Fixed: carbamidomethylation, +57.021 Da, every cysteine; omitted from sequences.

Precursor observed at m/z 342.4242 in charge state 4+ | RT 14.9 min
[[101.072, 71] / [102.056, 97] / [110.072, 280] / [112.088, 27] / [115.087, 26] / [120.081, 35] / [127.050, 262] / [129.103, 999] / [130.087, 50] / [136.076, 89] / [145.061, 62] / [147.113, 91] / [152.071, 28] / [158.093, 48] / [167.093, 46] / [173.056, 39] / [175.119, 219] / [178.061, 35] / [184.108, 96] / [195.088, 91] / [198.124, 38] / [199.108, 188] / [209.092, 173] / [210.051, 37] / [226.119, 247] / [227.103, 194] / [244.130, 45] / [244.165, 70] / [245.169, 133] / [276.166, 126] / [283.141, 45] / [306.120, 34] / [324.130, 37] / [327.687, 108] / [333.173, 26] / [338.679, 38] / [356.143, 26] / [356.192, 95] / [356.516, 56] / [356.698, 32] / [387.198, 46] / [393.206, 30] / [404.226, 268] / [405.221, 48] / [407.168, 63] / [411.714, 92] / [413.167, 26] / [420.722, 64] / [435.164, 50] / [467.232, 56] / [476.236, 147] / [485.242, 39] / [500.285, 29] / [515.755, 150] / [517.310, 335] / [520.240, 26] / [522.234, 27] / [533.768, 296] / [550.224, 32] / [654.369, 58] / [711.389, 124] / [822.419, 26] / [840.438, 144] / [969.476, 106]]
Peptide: GDKPEEGHLQTR, secure, 99%
Modified residues: none | Molecular formula: C56H91N19O21 | Monoisotopic mass: 1365.6637 Da | Backbone bonds with an ion: 10 of 11 | From protein: Probable clathrin heavy chain 1 (chc-1, P34574) | Protein's organism: Caenorhabditis elegans | Observed mass: 1365.668 Da | Residues whose order the peaks leave open: G1-D2
Peak assignments:
  101.072 imm. Q
  102.056 imm. E
  110.072 imm. H
  112.088 imm. R-NH3
  145.061 a2+
  158.093 y1-NH3+
  167.093 int. GH-CO
  173.056 b2+
  175.119 y1+
  195.088 int. GH
  199.108 int. PE-CO
  209.092 int. PE-H2O
  227.103 int. PE
  244.130 int. DK
  276.166 y2+
  283.141 b3-H2O+
  306.120 int. EGH-H2O
  324.130 int. EGH
  327.687 y5++
  356.143 int. PEE
  387.198 y3-NH3+
  404.226 y3+
  411.714 y7-H2O++
  413.167 int. PEEG
  420.722 y7++
  476.236 y8-H2O++
  485.242 y8++
  500.285 y4-NH3+
  517.310 y4+
  533.768 y9++
  550.224 int. PEEGH
  654.369 y5+
  711.389 y6+
  822.419 y7-H2O+
  840.438 y7+
  969.476 y8+

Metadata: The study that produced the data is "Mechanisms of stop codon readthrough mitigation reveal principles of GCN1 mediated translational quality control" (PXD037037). The study's record names Caenorhabditis elegans and Homo sapiens. Proteins were subjected to digestion with trypsin. Mass spectrometer Q Exactive HF, fragmentation HCD.